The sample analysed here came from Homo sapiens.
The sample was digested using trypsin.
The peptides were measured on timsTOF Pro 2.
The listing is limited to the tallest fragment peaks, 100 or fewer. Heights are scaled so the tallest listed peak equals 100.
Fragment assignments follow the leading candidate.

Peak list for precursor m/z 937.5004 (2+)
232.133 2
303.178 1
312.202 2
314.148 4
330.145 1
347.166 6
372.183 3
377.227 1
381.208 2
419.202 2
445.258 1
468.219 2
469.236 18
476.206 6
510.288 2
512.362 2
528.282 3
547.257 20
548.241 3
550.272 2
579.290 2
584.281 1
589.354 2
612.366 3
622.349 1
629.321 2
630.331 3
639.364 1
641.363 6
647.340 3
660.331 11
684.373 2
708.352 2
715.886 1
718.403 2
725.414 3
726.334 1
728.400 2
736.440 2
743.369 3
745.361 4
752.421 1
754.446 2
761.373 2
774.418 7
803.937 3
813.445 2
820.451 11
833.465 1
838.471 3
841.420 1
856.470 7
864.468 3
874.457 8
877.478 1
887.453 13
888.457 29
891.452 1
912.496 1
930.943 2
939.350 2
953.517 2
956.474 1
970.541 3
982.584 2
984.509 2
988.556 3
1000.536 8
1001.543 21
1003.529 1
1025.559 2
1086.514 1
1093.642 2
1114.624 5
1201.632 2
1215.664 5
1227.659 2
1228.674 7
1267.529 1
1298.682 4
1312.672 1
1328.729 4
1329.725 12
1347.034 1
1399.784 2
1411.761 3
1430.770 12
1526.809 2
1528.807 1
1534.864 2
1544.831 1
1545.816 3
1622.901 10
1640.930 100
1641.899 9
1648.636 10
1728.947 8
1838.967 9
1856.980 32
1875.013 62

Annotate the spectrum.
b3-H2O = 314.148, y3-NH3 = 330.145, y3 = 347.166, y4 = 476.206, b5-H2O = 528.282, y5 = 547.257, b6-H2O = 629.321, b6 = 647.340, y6 = 660.331, b7-H2O = 743.369, b7 = 761.373, y15^2+ = 820.451, b8-H2O = 856.470, b8 = 874.457, y8 = 887.453, b9-NH3 = 970.541, y9 = 1000.536, y11 = 1227.659, y12 = 1328.729, y13-H2O = 1411.761, y15-NH3 = 1622.901

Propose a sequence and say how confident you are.
FSPLTTNLINLLAEN[+0.9840]GR
Confidence in the match: good

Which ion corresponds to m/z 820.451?
m/z 820.451 is y15^2+: the last 15 residues (PLTTNLINLLAENGR), charge 2+.

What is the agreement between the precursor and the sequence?
m/z calculated: 937.5045. Resulting error: -4.4 ppm.

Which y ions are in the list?
y3, y4, y5, y6, y8, y9, y11, y12 and y15.

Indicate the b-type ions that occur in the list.
b6, b7 and b8.